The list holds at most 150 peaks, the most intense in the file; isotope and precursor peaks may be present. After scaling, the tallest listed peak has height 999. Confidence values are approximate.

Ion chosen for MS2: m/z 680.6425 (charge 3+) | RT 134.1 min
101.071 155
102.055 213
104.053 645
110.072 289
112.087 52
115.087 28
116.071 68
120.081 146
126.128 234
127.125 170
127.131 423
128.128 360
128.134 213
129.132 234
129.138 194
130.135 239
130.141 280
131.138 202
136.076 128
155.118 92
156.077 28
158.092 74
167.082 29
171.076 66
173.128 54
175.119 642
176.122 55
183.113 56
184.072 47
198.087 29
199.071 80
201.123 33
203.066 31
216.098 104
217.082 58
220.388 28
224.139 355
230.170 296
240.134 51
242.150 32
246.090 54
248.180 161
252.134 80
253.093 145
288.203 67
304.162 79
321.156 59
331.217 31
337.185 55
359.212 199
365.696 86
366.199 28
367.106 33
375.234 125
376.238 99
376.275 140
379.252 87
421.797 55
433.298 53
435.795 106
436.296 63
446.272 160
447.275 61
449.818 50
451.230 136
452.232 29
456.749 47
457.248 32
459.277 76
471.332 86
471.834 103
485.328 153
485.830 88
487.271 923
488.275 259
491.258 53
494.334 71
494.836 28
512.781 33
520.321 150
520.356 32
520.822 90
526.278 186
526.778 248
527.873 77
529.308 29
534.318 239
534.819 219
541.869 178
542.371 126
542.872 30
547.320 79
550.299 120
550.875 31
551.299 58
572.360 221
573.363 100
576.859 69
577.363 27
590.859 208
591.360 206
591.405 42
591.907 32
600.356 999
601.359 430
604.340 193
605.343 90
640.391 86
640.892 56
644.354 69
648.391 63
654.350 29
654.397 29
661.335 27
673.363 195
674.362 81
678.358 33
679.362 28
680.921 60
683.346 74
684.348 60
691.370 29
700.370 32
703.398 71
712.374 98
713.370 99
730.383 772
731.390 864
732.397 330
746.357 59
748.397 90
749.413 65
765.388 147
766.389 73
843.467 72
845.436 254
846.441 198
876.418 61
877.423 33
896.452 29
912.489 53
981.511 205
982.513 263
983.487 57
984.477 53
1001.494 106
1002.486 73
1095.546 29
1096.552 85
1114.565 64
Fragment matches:
175.12 y1 +R
288.20 y2 +L
375.23 y3 +S
446.27 y4 +A
547.32 y5 +T
604.34 y6 +G
359.21 b1 +(tmt)-E
487.27 b2 +Q
600.36 b3 +L
731.39 b4 +M
845.44 b5 +N
158.09 y1-NH3
529.31 y5-H2O
673.36 y7-H3PO4
337.19 y7-H3PO4++
730.38 y8-H3PO4
365.70 y8-H3PO4++
843.47 y9-H3PO4
1001.49 b7-H3PO4
331.22 a1
459.28 a2
572.36 a3
703.40 a4
173.13 int(SL-CO)
183.11 int(SL-H2O)
201.12 int(SL)
242.15 int(QL)
246.09 int(MN)
101.07 imm Q
102.06 imm E
104.05 imm M
112.09 imm R-NH3
230.17 whole tag
126.13 tag reporter
127.13 tag reporter
127.13 tag reporter
128.13 tag reporter
128.13 tag reporter
129.13 tag reporter
129.14 tag reporter
130.14 tag reporter
130.14 tag reporter
131.14 tag reporter
176.12 y1 M+1
366.20 y8-H3PO4++ M+1
447.28 y4 M+1
488.28 b2 M+1
573.36 a3 M+1
601.36 b3 M+1
605.34 y6 M+1
674.36 y7-H3PO4 M+1
732.40 b4 M+1
846.44 b5 M+1
First choice: (tmt)-EQLMNSS(ph)LGS(ph)GTASLR
Estimated confidence: low
Other contenders: (tmt)-EQLMNS(ph)SLGS(ph)GTASLR, low
These differ only in where the modification sits.
Organism: Mus musculus
Precursor neutral mass: 2038.906 Da

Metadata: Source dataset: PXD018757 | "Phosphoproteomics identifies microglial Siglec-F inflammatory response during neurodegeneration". Sample: Mus musculus. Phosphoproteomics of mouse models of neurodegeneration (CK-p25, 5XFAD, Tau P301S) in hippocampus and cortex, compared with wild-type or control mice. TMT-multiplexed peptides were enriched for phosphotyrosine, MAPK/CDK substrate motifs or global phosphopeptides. Proteolysis: trypsin. Ions fragmented via HCD.